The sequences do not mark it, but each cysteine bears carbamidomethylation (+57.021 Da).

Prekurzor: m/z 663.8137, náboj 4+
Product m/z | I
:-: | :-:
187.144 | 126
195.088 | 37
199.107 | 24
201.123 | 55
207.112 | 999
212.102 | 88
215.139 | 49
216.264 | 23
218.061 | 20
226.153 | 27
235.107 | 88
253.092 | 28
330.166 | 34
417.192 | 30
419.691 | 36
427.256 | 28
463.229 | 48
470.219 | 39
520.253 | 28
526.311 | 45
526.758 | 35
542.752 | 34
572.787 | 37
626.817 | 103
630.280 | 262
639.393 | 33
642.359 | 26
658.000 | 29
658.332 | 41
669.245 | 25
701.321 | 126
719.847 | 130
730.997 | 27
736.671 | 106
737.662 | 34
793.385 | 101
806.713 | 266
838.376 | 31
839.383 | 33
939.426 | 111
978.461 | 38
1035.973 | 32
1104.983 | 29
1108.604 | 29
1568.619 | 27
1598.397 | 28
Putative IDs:
1) SFPLHDGPSEFGESLLTHAPENDR (prob. 99%)
Mods: none
Cleavages seen: 12 of 23
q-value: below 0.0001
From protein: Anoctamin (TRIADDRAFT_54261, B3RRJ5)
Protein positions: 279-302
Order not shown by the fragments: S1-F2, P3-L4, G7-E10, G12-E13, S14-L15, P20-R24
What each peak is: a2+ (207.112) | y22+++ (806.713) | y5+ (630.280) | y13++ (719.847) | y6+ (701.321) | int. LT-CO (187.144) | y8+ (939.426) | y20+++ (736.671) | y11++ (626.817) | y14++ (793.385) | b2+ (235.107) | int. SL (201.123) | int. LT (215.139) | int. PLHD (463.229) | y8++ (470.219) | y18++ (978.461) | y7++ (419.691) | y9++ (526.758) | int. ESL (330.166) | y7+ iso1 (839.383) | y19++ (1035.973) | y7+ (838.376) | int. HD (253.092) | int. PLHDG (520.253)

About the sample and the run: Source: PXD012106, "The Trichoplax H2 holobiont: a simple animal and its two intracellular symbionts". Organism of origin: Trichoplax sp. H2. Sample details: material: whole animals. Digestion of the proteins employed trypsin. Peptides were fragmented with HCD and the spectra were recorded on Q Exactive.